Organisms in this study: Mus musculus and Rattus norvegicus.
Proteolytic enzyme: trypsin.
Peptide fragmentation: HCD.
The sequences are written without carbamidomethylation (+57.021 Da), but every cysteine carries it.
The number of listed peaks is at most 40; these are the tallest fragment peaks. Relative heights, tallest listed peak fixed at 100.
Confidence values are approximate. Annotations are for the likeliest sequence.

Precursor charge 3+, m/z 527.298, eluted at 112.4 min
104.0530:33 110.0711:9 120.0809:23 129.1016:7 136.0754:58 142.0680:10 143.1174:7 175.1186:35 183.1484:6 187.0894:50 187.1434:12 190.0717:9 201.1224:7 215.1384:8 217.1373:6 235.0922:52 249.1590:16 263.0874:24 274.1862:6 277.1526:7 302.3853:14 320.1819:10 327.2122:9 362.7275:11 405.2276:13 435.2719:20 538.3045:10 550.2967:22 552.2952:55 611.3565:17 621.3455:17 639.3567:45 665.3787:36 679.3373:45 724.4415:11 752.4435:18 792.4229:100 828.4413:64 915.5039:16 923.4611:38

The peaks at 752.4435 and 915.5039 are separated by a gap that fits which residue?
The spacing of 163.0604 matches tyrosine (Y), whose residue mass is 163.0633.

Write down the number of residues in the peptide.
Residues: 13.

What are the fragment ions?
104.0530: imm(M), 120.0809: imm(F), 136.0754: imm(Y), 143.1174: a2, 175.1186: y1, 187.1434: int. TI-CO, 215.1384: int. TI, 249.1590: int. IY-CO, 274.1862: y2, 277.1526: int. IY, 320.1819: b6^2+, 327.2122: b3, 405.2276: y3, 538.3045: b5, 552.2952: y4, 611.3565: a6, 621.3455: b6-H2O, 639.3567: b6, 665.3787: y5, 724.4415: a7, 752.4435: b7, 828.4413: y6, 915.5039: b8

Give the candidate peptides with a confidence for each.
- GLRPNTIYLFMVR - confident

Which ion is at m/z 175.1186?
The peak at m/z 175.1186 belongs to y1, i.e. the last residue (R), charge 1+.